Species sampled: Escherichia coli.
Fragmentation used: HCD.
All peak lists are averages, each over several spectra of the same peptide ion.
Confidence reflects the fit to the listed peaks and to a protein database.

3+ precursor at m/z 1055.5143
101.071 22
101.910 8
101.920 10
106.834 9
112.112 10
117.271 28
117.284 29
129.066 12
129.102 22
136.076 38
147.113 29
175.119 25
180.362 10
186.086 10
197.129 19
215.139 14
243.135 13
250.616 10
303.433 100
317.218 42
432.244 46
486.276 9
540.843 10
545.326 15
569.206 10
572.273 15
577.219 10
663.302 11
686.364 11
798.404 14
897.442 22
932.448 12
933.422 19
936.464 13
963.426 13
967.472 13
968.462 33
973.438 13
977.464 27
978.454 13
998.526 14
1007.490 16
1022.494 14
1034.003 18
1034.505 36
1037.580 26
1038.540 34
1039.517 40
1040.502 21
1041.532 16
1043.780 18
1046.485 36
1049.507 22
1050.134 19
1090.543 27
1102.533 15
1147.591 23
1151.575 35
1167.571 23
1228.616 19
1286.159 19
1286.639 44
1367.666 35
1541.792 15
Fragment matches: 147.113 y1 +K | 317.218 y3 +GL | 432.244 y4 +N(deam) | 545.326 y5 +L | 936.464 y8 +NNY | 1151.575 y10 +SQ | 977.464 y18^2+ | 1034.003 y19^2+ +I | 1090.543 y20^2+ +I | 1228.616 y22^2+ +YL | 1286.159 y23^2+ +D | 129.066 b2 +GA | 1367.666 b12 | 1007.490 b19^2+ | 129.102 y1-18 | 968.462 y18-18^2+ | 577.219 b6-17 | 101.071 a2 | 1049.507 precursor-18^3+ | 136.076 Imm-Y | 1034.505 y19^2+ iso1
Plausible peptides:
1. GASNTYDYLIIRGFAADGQSQNNYLN(deam)GLK	90%
Modifications: deamidation on N26
Theoretical neutral mass: 3163.5211 Da
Explained intensity: 39%
Bonds covered: 13 of 28
Stretches of unproven order: G1-A2, S3-Y6, Y8-L9, G13-Q19, S20-Q21, N22-Y24, G27-L28